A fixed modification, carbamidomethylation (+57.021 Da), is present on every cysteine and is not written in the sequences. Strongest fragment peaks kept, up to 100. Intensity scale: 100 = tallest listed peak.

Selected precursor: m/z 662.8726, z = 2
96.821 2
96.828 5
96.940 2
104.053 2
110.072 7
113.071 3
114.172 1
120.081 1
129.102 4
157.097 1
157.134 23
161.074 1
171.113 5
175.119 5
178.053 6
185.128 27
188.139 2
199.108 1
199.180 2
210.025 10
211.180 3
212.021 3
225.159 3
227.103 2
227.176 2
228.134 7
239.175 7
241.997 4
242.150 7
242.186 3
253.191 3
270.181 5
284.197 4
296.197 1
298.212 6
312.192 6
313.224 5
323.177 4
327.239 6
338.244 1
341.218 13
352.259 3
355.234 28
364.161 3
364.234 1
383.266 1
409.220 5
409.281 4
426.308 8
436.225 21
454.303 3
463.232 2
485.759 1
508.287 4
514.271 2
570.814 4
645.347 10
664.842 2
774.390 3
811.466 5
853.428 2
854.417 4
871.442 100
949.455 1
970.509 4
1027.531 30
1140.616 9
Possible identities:
* ALIGVPEHVSFR (99%)
Monoisotopic mass: 1323.7299 Da
Precursor mass error: +0.5 ppm
Matched intensity: 75%
Cleavages seen: 9 of 11
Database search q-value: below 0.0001
Neutral mass: 1323.731 Da
Order taken from the database: A1-L2, S10-F11
Fragment ions: 110.072 immonium H, 120.081 immonium F, 129.102 int GV-CO, 157.097 int GV, 157.134 a2, 171.113 int IG, 175.119 y1, 185.128 b2, 199.108 int PE-CO, 199.180 int LI-CO, 227.103 int PE, 227.176 int LI, 270.181 int IGV, 284.197 int LIG, 298.212 b3, 327.239 a4, 355.234 b4, 364.161 int PEH, 383.266 int LIGV, 409.220 y3, 426.308 a5, 436.225 y7^2+, 454.303 b5, 463.232 int VPEH, 485.759 y8^2+, 508.287 y4, 514.271 y9^2+, 570.814 y10^2+, 645.347 y5, 774.390 y6, 853.428 y7-H2O, 854.417 y7-NH3, 871.442 y7, 970.509 y8, 1027.531 y9, 1140.616 y10

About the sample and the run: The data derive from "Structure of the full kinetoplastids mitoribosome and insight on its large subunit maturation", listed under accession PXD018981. The study's record names Leishmania tarentolae and Trypanosoma cruzi cruzi. Digestion enzyme: trypsin. MS instrument: Q Exactive | fragmentation: HCD.